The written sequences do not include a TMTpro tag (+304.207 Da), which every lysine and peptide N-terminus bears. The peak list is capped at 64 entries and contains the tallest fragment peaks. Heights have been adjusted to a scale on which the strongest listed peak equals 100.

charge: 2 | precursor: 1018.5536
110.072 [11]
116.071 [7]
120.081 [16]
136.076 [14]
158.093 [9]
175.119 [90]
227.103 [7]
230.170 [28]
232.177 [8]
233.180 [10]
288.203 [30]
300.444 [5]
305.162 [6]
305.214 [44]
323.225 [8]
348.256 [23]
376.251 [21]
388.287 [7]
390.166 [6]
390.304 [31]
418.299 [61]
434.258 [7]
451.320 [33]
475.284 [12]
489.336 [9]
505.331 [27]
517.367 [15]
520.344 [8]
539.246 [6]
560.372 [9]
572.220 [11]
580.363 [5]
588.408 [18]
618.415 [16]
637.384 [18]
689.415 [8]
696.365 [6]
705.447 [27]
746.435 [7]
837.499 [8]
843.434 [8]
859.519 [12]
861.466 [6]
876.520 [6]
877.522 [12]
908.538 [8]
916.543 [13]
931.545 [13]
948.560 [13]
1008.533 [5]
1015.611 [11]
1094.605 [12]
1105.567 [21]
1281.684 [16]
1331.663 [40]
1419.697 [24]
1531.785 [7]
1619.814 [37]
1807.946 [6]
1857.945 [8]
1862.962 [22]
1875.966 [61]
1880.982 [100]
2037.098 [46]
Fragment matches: {"175.119": "y1", "418.299": "b1", "305.214": "tag ion", "1331.663": "y11", "390.304": "a1", "705.447": "b4", "505.331": "b2", "1105.567": "y9", "618.415": "b3", "120.081": "imm(F)", "136.076": "imm(Y)", "931.545": "b6", "1094.605": "b7", "158.093": "y1-NH3", "843.434": "y7", "1531.785": "y13", "696.365": "y6", "390.166": "int PEY", "305.162": "y2-NH3"}
Assignment: ISLSPEYVFSVSTFR (confidence 99%)
Modifications: only the fixed ones; Formula: C89[13C]7H147N19[15N]2O27; Backbone bonds with an ion: 9 of 14; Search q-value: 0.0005; Protein: Collagen alpha-3(VI) chain (COL6A3, P12111); Protein's organism: Homo sapiens; Order not shown by the fragments: P5-E6, S10-F14

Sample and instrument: Derived from Homo sapiens. Digest: trypsin. These spectra were measured on Q Exactive HF-X. Fragment peaks have been charge-reduced to 1+ wherever their charge could be determined.